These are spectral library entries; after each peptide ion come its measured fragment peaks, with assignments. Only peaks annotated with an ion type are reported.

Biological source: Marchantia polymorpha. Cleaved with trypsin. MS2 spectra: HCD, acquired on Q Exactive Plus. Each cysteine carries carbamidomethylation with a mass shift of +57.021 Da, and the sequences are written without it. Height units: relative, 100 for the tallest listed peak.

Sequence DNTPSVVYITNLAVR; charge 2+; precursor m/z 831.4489
157.096	3	internal PS-CO
167.081	6	internal PS-H2O
175.118	11	y1
185.091	11	internal PS
199.107	5	internal TP
202.082	3	a2
212.066	3	b2-H2O
230.076	37	b2
266.149	18	internal PSV-H2O
274.186	5	y2
284.159	22	internal PSV
303.128	5	a3
313.112	6	b3-H2O
331.123	18	b3
345.222	7	y3
383.227	15	internal PSVV
458.308	3	y4
497.196	4	b5-H2O
546.290	8	internal PSVVY
572.354	9	y5
596.263	11	b6-H2O
597.250	5	b6-NH3
666.385	27	y12++
673.398	36	y6
695.332	7	b7-H2O
696.320	6	b7-NH3
707.903	17	y13-H2O++
713.344	4	b7
716.905	6	y13++
786.481	36	y7
822.445	4	precursor-H2O++
949.542	100	y8
1048.610	81	y9
1147.678	18	y10
1234.709	20	y11
1331.762	64	y12
Confidence in the match: almost certain, 99%

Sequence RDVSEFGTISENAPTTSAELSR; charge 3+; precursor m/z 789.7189
102.055	7	immonium E
120.081	9	immonium F
171.113	8	internal PT-CO
175.119	8	y1
199.108	7	internal PT
201.123	6	internal IS
217.082	7	internal SE
262.152	6	y2
331.124	7	internal SEN
402.163	9	internal SENA
437.708	6	b8-H2O++
481.250	33	y9++
494.248	7	b9-H2O++
537.767	7	b10-H2O++
587.282	13	b5
662.350	8	y6
703.829	23	b13++
734.354	8	b6
763.394	10	y7
780.367	6	y15-NH3++
791.378	8	b7
864.436	13	y8
874.406	13	b8-H2O
892.408	22	b8
943.486	4	y9-H2O
961.493	100	y9
1005.500	19	b9
1032.532	19	y10
1092.533	8	b10
1146.571	11	y11
1221.553	8	b11
1335.631	5	b12
1345.611	5	y13-NH3
1362.651	9	y13
1406.634	17	b13
Confidence in the match: almost certain, 99%